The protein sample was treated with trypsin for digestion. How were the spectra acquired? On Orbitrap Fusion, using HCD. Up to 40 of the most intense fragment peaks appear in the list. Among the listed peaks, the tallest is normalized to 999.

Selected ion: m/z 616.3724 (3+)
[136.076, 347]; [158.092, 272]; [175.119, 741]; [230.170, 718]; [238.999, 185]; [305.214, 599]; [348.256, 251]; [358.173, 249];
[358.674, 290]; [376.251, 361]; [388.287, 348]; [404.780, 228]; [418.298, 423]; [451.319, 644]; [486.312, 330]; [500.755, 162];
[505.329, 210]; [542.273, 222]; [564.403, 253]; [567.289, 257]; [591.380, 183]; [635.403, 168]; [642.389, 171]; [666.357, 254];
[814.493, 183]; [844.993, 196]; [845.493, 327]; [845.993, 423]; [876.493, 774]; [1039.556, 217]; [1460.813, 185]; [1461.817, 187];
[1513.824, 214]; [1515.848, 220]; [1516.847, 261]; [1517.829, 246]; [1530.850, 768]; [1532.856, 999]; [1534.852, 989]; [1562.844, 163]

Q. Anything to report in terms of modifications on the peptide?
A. Yes, the peptide has a TMTpro tag on the N-terminus and a TMTpro tag on K2.

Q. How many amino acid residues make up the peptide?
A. The peptide has 11 residues.

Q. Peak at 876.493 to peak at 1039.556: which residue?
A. gap=163.063; residue=tyrosine (Y); residue mass=163.063

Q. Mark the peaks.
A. 136.076 = immonium Y, 158.092 = y1-NH3, 175.119 = y1, 305.214 = whole tag, 348.256 = a1, 376.251 = b1, 404.780 = b2^2, 486.312 = b3^2, 567.289 = y5, 591.380 = b5^2, 666.357 = y6, 876.493 = y8, 1039.556 = y9

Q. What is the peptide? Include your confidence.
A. (tmtpro)-AK(tmtpro)YPIVGYTAR [99%]

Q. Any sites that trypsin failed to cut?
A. Cleavage did not occur after K2; the total is 1.

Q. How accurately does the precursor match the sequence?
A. The expected m/z is 616.3727, making the error -0.4 ppm.

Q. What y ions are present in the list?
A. y1, y5, y6, y8 and y9.